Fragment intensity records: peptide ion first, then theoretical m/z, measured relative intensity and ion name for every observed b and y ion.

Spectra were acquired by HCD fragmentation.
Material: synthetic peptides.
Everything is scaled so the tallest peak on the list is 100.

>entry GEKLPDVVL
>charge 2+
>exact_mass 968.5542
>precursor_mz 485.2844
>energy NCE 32
Mass	intensity	ion
132.102	44.68	y1+
187.071	3.41	b2+
231.170	25.85	y2+
315.166	7.88	b3+
320.669	3.89	b6++
370.203	3.37	b7++
428.250	33.30	b4+
542.318	2.32	y5+
640.330	40.60	b6+
739.398	100.00	b7+
783.497	3.15	y7+
838.467	13.59	b8+

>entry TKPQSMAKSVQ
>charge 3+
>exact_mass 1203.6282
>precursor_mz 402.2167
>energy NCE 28
Mass	intensity	ion
147.076	79.83	y1+
230.150	44.58	b2+
246.145	8.84	y2+
271.650	6.94	b5++
333.177	10.38	y3+
461.272	24.35	y4+
480.253	12.48	b9++
488.250	17.87	y9++
532.309	100.00	y5+
542.293	18.16	b5+
552.298	16.92	y10++
663.349	14.11	y6+
744.371	5.74	b7+
750.381	19.85	y7+
872.466	6.41	b8+

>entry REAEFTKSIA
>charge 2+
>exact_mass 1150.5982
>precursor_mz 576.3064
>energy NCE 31
Mass	intensity	ion
203.139	13.92	y2+
286.151	2.69	b2+
290.171	3.56	y3+
357.188	2.39	b3+
367.677	3.19	b6++
418.266	7.84	y4+
431.725	8.58	b7++
475.241	100.00	b8++
486.231	20.59	b4+
531.783	33.84	b9++
633.299	33.69	b5+
734.347	82.57	b6+
862.442	78.76	b7+
949.474	20.86	b8+

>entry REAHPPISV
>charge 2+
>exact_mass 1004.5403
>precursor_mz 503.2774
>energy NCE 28
Mass	intensity	ion
118.086	4.54	y1+
205.118	2.57	y2+
296.154	13.98	b5++
344.680	6.35	b6++
357.188	2.22	b3+
401.222	42.21	b7++
415.255	7.10	y4+
444.738	12.02	b8++
494.247	100.00	b4+
512.308	64.89	y5+
591.300	6.27	b5+
801.437	3.98	b7+

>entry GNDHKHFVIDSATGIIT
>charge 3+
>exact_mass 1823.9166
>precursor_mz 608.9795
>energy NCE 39
Mass	intensity	ion
120.066	100.00	y1+
172.072	9.41	b2+
233.150	63.13	y2+
287.099	5.20	b3+
418.694	22.91	b7++
424.158	23.80	b4+
468.228	39.53	b8++
524.770	28.05	b9++
552.253	27.91	b5+
582.283	39.33	b10++
625.799	47.00	b11++
661.318	26.81	b12++
689.311	6.07	b6+
711.842	3.31	b13++
740.352	19.52	b14++
827.433	2.66	y15++
836.380	22.85	b7+
935.448	27.27	b8+
1048.532	13.33	b9+
1163.559	8.08	b10+
1479.698	5.71	b14+

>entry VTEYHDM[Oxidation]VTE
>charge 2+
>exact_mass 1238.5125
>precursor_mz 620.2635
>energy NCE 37
Mass	intensity	ion
148.060	100.00	y1+
201.123	37.45	b2+
249.108	79.79	y2+
330.166	5.63	b3+
373.161	5.71	b6++
446.679	8.61	b7++
493.229	3.44	b4+
630.288	13.02	b5+
745.315	64.65	b6+
747.298	10.27	y6+
892.351	85.21	b7+
910.361	6.81	y7+
991.419	12.81	b8+
1039.404	5.19	y8+
1140.451	6.71	y9+

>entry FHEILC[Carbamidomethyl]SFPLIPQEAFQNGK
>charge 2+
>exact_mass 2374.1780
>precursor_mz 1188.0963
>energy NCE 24
Mass	intensity	ion
204.134	1.23	y2+
285.135	10.08	b2+
318.177	5.32	y3+
414.177	14.94	b3+
446.236	3.29	y4+
527.261	15.22	b4+
593.304	5.61	y5+
640.345	17.11	b5+
664.341	5.36	y6+
793.384	2.24	y7+
800.376	11.71	b6+
887.408	9.10	b7+
1018.495	100.00	y9+
1034.476	34.42	b8+
1046.033	0.66	y18++
1086.533	1.02	b18++
1114.562	1.76	y19++
1115.043	2.58	b19++
1131.579	7.80	y10+
1244.613	8.78	b10+
1341.716	38.67	y12+
1357.697	46.58	b11+
1454.750	0.59	b12+
1488.785	5.83	y13+
1575.817	5.57	y14+
1582.809	0.98	b13+
1711.851	1.18	b14+
1735.847	5.65	y15+
1782.888	1.03	b15+
1848.931	3.87	y16+
1929.957	1.02	b16+
1962.015	1.40	y17+

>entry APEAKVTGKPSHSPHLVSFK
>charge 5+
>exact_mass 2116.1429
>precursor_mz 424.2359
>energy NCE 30
Mass	intensity	ion
147.113	68.31	y1+
169.097	18.15	b2+
294.181	33.13	y2+
297.186	9.67	y5++
298.140	35.82	b3+
351.194	3.65	y9+++
365.716	29.91	y6++
380.205	3.33	y10+++
381.213	86.33	y3+
412.556	70.61	y11+++
414.242	37.04	y7++
455.254	7.51	y12+++
457.758	13.98	y8++
463.249	5.92	b14+++
474.261	8.95	y13+++
480.282	74.90	y4+
497.272	9.75	b5+
507.944	46.78	y14+++
508.935	12.26	b15+++
526.288	34.45	y9++
540.967	22.75	y15+++
546.630	8.72	b16+++
569.804	20.10	y10++
579.653	10.23	b17+++
583.665	10.19	y16+++
593.366	44.09	y5+
602.328	8.37	b12++
607.344	16.41	y17+++
618.330	100.00	y11++
650.358	11.86	y18+++
682.378	4.60	y12++
697.388	3.89	b7+
710.888	9.91	y13++
730.425	14.12	y6+
761.412	15.37	y14++
810.946	13.54	y15++
827.477	35.74	y7+
914.509	17.10	y8+
1235.653	3.21	y11+

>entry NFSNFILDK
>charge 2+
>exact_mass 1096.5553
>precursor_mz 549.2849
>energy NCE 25
Mass	intensity	ion
147.113	4.77	y1+
262.119	23.38	b2+
262.140	5.87	y2+
349.151	10.49	b3+
375.224	13.82	y3+
463.194	0.89	b4+
488.308	8.18	y4+
492.263	19.64	y8++
610.262	2.14	b5+
635.376	13.65	y5+
723.346	1.08	b6+
749.419	27.00	y6+
836.451	100.00	y7+
951.457	0.58	b8+
983.520	6.96	y8+